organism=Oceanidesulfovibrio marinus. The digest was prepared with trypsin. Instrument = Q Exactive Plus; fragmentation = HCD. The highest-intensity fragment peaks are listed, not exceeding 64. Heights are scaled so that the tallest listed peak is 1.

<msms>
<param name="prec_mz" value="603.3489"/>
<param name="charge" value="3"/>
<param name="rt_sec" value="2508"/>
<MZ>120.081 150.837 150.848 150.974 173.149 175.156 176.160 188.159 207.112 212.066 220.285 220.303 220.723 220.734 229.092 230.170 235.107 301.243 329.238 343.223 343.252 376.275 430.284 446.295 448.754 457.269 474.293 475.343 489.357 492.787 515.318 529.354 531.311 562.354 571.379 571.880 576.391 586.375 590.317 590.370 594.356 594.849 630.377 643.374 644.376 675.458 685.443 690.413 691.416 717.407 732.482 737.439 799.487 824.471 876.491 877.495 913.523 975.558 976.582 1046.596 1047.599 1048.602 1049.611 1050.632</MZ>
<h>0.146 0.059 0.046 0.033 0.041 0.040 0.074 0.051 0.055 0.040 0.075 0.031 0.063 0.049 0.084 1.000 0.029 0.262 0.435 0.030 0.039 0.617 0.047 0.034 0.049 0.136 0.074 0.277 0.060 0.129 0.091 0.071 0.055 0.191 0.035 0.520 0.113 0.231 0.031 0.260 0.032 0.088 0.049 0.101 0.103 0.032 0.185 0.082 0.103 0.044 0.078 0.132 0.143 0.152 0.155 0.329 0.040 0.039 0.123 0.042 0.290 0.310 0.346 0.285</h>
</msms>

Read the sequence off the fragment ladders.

Charge 3+ and m/z 603.3489 put the neutral mass of the precursor at 1807.025 Da.

y fragments, read from the C-terminus, starting with one water and one proton (19.018):
y1 376.275: +357.257 = K(+229.16)
y2 475.343: +99.068 = V
y3 590.370: +115.027 = D
y4 737.439: +147.069 = F
y5 824.471: +87.032 = S
Taking the last y ion from MH+ leaves 983.56 = a stretch that the mass alone does not identify

Here is the b series, read from the N-terminus and starting from a proton (1.007):
b1 343.252: +342.245 = L/I with the terminal +229.16
b2 430.284: +87.032 = S
b3 529.354: +99.070 = V
b4 586.375: +57.021 = G
b5 685.443: +99.068 = V
b6 799.487: +114.044 = N
b7 913.523: +114.036 = N

Between the cleavages of b 913.523 and y 824.471, by the precursor mass: 71.05 = A

[TMT6plex]-LSVGVNNASFDVK[TMT6plex] is the matched peptide, and its calculated mass is 1807.025 Da. Telling L from I takes more than these masses.

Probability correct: 99%
Fragment ions: y1 (376.275), y2 (475.343), y3 (590.370), y4 (737.439), y5 (824.471), b1 (343.252), b2 (430.284), b3 (529.354), b4 (586.375), b5 (685.443), b6 (799.487), b7 (913.523), y6-H2O (877.495), immonium F (120.081), whole tag (230.170)
Probably mixed in: [TMT6plex]-PFGVSLK[TMT6plex], 2+, precursor 603.39. Ions: b2 (474.293), y2 (489.357), b3 (531.311), y3 (576.391), b4 (630.377), y4 (675.458), b5 (717.407), y5 (732.482)